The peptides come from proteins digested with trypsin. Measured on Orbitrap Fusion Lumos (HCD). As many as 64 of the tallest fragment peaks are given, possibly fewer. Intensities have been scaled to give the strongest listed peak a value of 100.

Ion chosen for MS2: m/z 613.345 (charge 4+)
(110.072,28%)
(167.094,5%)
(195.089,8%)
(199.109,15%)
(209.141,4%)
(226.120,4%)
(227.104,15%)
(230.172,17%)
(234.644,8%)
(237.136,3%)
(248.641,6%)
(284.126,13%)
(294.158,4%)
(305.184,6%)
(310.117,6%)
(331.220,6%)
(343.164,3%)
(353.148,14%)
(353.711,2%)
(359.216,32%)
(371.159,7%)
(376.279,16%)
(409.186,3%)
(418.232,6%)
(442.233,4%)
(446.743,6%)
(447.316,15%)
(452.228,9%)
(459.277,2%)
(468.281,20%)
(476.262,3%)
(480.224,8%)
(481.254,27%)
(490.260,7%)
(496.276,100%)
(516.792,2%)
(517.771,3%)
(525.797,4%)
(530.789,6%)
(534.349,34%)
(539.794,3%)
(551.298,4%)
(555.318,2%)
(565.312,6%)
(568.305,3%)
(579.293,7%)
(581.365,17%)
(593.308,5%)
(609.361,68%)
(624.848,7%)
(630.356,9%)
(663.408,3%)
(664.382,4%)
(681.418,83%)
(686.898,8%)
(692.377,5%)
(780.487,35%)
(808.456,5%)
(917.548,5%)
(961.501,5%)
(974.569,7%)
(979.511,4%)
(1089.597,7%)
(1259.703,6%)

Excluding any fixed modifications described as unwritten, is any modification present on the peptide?
Yes. The peptide carries the following: a TMT 6/10/11-plex tag on the N-terminus and a TMT 6/10/11-plex tag on K19.

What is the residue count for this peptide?
The peptide has 19 residues.

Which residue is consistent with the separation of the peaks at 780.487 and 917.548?
The separation is 137.061, consistent with histidine (H) at residue mass 137.059.

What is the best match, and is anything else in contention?
1. [TMT6plex]-EHLPEGSVLGLDGHVFSAK[TMT6plex] (confidence 99%)

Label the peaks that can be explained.
110.072: H immonium
167.094: int GH-28
195.089: int GH
199.109: int PE-28
209.141: int HV-28
227.104: int PE
230.172: tag ion
237.136: int HV
248.641: b(2)^2
284.126: int PEG
294.158: int GHV
305.184: b(3)^2
310.117: int DGH
331.220: a(1)
343.164: int GLDG
353.711: b(4)^2
359.216: b(1)
371.159: int PEGS
376.279: y(1)
409.186: int DGHV
418.232: b(5)^2
446.743: b(6)^2
447.316: y(2)
459.277: y(6)^2
468.281: a(2)
481.254: b(7)-18^2
490.260: b(7)^2
496.276: b(2)
530.789: b(8)-18^2
534.349: y(3)
539.794: b(8)^2
581.365: a(3)
609.361: b(3)
624.848: b(10)^2
630.356: y(10)^2
663.408: y(4)-18
681.418: y(4)
686.898: y(11)^2
780.487: y(5)
808.456: y(14)^2
917.548: y(6)
961.501: b(7)-18
974.569: y(7)
979.511: b(7)
1089.597: y(8)
1259.703: y(10)

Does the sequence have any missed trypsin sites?
None.

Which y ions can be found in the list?
y1, y2, y3, y4, y5, y6, y7, y8, y10, y11 and y14.